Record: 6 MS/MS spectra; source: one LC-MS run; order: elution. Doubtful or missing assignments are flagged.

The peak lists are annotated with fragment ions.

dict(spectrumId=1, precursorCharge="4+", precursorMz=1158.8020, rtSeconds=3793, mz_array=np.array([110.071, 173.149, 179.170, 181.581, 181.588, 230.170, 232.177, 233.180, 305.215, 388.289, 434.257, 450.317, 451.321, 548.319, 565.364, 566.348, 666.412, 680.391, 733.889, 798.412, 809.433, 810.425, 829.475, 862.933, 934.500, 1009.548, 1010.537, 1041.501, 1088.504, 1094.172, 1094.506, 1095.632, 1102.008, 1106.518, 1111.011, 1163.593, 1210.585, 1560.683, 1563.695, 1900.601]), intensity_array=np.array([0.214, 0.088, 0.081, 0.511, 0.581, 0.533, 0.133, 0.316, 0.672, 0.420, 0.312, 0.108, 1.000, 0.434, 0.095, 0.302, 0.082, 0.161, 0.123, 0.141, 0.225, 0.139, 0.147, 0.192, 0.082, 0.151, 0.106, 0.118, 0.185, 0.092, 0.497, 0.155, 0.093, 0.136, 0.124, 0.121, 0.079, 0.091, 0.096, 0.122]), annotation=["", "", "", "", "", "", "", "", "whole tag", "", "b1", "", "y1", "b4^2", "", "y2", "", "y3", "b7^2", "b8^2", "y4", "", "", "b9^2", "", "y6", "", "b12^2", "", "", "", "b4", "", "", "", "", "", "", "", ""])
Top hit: [TMTpro]-EK[TMTpro]NDQNEEEQNDEPTNK[TMTpro]NS[Phospho]EEESIENDK[TMTpro]
Confidence in the match: 60%
Alternatives: [TMTpro]-EK[TMTpro]NDQNEEEQNDEPT[Phospho]NK[TMTpro]NSEEESIENDK[TMTpro] (prob. 25%)

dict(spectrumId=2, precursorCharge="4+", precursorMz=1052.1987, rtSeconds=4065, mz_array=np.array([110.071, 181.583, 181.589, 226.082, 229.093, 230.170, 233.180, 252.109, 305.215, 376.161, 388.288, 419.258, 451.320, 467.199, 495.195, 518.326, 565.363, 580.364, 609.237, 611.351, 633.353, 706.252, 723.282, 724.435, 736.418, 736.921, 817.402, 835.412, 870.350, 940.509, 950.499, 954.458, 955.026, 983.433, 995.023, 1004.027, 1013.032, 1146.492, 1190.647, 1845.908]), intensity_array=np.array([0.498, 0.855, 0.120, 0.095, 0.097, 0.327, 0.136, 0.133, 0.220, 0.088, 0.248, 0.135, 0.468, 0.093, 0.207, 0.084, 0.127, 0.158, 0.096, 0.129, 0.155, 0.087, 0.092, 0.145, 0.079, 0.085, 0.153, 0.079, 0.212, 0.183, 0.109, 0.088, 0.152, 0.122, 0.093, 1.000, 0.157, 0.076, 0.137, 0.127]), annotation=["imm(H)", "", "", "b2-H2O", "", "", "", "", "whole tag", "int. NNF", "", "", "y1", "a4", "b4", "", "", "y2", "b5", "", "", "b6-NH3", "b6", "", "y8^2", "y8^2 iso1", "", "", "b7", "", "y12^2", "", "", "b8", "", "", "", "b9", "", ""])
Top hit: [Acetyl]-SNNHNNFIYC[Carbamidomethyl]S[Phospho]GT[Phospho]EDDHVNNAETGGK[TMTpro]EDEK[TMTpro]
Confidence in the match: 80%
Alternatives: [Acetyl]-SNNHNNFIY[Phospho]C[Carbamidomethyl]S[Phospho]GTEDDHVNNAETGGK[TMTpro]EDEK[TMTpro] (prob. 5%)

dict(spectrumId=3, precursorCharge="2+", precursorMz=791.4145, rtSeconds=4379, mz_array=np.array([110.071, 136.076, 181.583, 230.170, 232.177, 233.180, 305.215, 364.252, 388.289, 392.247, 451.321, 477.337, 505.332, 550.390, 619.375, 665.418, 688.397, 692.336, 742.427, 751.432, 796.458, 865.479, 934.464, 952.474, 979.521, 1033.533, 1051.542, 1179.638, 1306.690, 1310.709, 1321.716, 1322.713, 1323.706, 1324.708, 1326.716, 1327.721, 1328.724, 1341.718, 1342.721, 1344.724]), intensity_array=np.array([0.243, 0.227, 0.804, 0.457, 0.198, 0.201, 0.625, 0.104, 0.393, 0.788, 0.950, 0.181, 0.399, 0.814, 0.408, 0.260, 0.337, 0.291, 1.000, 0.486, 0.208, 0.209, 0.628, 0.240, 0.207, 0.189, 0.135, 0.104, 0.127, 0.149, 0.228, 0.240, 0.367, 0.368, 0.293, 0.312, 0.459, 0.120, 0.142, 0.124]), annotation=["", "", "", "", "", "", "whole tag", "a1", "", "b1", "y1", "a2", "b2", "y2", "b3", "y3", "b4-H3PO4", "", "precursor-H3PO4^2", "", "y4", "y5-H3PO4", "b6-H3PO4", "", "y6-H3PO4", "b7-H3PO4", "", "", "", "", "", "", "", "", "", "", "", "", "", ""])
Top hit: [TMTpro]-SINS[Phospho]MDVK[TMTpro]
Confidence in the match: 99%
Alternatives: none close
Modified residues: a TMTpro tag on the N-terminus, phosphorylation on S4 and a TMTpro tag on K8
Elemental formula: C52[13C]14H115N12[15N]4O23PS
Error: +0.9 ppm
Matched intensity: 52%
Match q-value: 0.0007
Order not shown by the fragments: none

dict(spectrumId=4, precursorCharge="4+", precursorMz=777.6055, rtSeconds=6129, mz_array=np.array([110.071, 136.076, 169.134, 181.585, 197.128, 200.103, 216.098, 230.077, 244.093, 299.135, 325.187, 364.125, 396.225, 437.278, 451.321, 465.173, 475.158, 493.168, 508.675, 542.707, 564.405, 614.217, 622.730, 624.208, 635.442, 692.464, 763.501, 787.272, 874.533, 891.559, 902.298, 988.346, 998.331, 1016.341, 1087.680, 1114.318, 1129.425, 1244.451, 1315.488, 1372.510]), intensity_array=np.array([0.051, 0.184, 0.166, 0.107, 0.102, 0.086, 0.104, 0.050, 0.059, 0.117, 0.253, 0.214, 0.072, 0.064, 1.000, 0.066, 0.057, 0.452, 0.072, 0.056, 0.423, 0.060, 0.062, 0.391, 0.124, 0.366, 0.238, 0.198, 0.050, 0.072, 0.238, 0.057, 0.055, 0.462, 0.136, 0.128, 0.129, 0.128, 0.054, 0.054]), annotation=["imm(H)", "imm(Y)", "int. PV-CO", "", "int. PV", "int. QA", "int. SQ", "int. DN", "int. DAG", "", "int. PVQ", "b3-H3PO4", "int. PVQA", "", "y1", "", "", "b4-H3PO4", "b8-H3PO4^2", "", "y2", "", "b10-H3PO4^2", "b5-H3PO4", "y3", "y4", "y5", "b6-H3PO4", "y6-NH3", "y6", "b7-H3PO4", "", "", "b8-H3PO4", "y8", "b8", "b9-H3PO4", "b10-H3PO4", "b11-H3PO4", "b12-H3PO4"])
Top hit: [Acetyl]-S[Phospho]DHEMYDNIDAGASQTYPVQAGAIK[TMTpro]
Confidence in the match: 99%
Alternatives: none close
Modified residues: acetylation on the N-terminus, phosphorylation on S1 and a TMTpro tag on K25
Elemental formula: C124[13C]7H201N32[15N]2O49PS
Error: +0.4 ppm
Matched intensity: 91%
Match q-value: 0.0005
Order not shown by the fragments: S1-N8, I9-Y17, P18-V19

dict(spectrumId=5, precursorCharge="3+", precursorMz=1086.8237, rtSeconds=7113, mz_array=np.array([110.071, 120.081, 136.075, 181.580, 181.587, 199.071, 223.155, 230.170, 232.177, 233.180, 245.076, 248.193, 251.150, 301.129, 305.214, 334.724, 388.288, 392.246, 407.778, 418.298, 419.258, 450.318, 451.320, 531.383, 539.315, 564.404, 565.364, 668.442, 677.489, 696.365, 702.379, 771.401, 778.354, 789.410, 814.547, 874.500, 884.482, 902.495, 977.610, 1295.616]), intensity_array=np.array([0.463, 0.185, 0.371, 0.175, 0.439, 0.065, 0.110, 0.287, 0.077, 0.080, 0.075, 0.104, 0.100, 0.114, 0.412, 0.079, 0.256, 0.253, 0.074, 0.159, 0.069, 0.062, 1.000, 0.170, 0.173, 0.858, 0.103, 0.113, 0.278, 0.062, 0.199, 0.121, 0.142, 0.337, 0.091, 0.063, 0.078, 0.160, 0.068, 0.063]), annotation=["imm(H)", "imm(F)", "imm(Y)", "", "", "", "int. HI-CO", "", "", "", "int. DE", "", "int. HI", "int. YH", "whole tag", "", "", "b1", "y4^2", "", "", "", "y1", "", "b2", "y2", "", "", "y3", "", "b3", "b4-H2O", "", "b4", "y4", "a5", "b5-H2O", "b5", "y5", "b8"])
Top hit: [TMTpro]-SFYSIYDDTDEDEDS[Phospho]DYHILK[TMTpro]
Confidence in the match: 65%
Alternatives: [TMTpro]-SFYSIYDDT[Phospho]DEDEDSDYHILK[TMTpro] (prob. 30%)

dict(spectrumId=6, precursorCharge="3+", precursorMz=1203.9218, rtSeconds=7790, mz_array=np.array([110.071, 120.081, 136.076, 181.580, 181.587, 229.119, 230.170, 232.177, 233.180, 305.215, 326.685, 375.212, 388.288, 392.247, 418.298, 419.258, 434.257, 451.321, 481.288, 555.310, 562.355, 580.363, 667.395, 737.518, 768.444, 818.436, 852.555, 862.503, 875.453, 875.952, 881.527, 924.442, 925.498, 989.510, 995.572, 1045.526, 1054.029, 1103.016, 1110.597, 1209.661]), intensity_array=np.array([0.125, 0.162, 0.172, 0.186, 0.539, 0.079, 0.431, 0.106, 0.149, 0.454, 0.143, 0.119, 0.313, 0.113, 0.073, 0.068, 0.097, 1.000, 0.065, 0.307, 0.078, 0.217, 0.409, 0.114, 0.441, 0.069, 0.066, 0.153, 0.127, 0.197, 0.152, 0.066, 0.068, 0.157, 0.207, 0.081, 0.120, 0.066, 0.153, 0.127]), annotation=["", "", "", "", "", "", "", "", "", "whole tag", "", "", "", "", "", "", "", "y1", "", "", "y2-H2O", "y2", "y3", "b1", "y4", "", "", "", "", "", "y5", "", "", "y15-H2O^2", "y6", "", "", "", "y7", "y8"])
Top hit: [TMTpro]-K[TMTpro]NS[Phospho]NTVDS[Phospho]SENVEEVVDNLTSEK[TMTpro]
Confidence in the match: 25%
Alternatives: [TMTpro]-K[TMTpro]NS[Phospho]NTVDSS[Phospho]ENVEEVVDNLTSEK[TMTpro] (prob. 20%); [TMTpro]-K[TMTpro]NSNTVDS[Phospho]S[Phospho]ENVEEVVDNLTSEK[TMTpro] (prob. 15%); [TMTpro]-K[TMTpro]NSNT[Phospho]VDS[Phospho]SENVEEVVDNLTSEK[TMTpro] (prob. 10%)

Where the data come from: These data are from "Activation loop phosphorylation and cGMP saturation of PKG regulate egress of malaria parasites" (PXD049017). Derived from Plasmodium falciparum 3D7. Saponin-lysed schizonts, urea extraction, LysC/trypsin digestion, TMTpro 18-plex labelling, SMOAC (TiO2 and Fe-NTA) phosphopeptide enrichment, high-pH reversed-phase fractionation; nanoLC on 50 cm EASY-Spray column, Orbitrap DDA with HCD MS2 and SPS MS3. Experimental condition: strain: 3D7; material: schizonts; treatment: compound 2 for 2 h then washout for 15 min; extract: phosphopeptides (SMOAC TiO2 and Fe-NTA), high pH reversed-phase fraction; tmt mix: PKG-GFP control, pkg T695A and pkg T695E lines (rapamycin treated), 3 biological x 2 technical replicates; fraction: 4. Proteolysis: trypsin. For these measurements the instrument was Orbitrap Eclipse and fragmentation was done by HCD.